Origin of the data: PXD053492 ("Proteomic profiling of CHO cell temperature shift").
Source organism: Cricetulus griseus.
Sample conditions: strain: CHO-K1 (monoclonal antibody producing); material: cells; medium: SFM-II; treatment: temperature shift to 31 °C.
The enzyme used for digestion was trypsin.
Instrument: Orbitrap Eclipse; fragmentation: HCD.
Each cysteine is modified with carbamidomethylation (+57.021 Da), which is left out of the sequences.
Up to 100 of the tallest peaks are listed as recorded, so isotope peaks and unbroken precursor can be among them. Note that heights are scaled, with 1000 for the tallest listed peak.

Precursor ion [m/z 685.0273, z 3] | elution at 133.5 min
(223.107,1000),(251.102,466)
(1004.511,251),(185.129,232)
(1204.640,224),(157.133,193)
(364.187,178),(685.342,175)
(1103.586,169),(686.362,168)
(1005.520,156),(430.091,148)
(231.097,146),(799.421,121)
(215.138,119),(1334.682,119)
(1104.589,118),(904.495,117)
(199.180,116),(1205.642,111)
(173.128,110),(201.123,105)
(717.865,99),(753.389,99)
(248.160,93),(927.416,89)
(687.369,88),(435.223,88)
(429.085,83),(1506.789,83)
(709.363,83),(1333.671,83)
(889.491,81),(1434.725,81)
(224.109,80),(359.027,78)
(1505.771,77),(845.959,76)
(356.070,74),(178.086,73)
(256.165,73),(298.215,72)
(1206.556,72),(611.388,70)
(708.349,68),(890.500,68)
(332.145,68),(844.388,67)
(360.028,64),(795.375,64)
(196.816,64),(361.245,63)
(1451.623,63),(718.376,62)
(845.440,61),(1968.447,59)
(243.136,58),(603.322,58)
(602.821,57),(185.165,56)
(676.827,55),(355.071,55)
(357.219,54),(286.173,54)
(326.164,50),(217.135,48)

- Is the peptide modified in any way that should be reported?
  Negative.

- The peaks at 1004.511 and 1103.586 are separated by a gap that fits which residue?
  They sit 99.075 apart, and that matches valine (V) (residue mass 99.068).

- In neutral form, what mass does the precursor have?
  Taking the proton mass 1.00728 off the m/z and then multiplying by 3 gives 2052.060 Da.

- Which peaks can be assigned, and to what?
  y2 = 248.160; y3 = 361.245; y5 = 611.388; y7 = 889.491; y8 = 1004.511; y9 = 1103.586; y10 = 1204.640; y10++ = 602.821; y11 = 1333.671; y12 = 1434.725; y12++ = 717.865; y13 = 1505.771; y13++ = 753.389; y15++ = 845.440; b2 = 251.102; b3 = 364.187; b4 = 435.223; y12-NH3++ = 709.363; a2 = 223.107; internal LA-CO = 157.133; internal TV-CO = 173.128; internal LA = 185.129; internal TV = 201.123; internal LT = 215.138; internal TE = 231.097; internal ALA = 256.165; internal LAT = 286.173; internal TET = 332.145; a2 isotope = 224.109; y10++ isotope = 603.322; y7 isotope = 890.500; y8 isotope = 1005.520; y9 isotope = 1104.589; y10 isotope = 1205.642; y11 isotope = 1334.682

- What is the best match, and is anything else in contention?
  SYLALATETVDMFHLLTK
Posterior probability: 0.99